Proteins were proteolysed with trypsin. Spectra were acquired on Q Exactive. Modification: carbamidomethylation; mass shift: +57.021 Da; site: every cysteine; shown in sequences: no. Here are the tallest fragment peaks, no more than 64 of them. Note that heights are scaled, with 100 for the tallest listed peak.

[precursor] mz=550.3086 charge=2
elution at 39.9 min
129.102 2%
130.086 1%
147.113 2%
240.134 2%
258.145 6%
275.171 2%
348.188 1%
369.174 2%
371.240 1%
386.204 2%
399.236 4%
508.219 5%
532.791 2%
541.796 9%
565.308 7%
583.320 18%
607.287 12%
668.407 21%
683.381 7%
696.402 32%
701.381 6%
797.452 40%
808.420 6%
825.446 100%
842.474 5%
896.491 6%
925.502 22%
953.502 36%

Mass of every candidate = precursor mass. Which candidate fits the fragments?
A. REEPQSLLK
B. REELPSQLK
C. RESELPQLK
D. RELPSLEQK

D
The b and y ions that match come to 2 for A, 2 for B, 2 for C and 8 for D.

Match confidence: 99%
Labelled peaks:
129.102  y1-18
130.086  y1-17
147.113  y1
240.134  b4-17(2+)
258.145  y2-17
275.171  y2
371.240  a3
386.204  y3-18
399.236  b3
541.796  p-17(2+)
565.308  b5-18
583.320  b5
668.407  a6
696.402  b6
701.381  y6
797.452  a7
808.420  b7-17
825.446  b7
925.502  y8-18
953.502  b8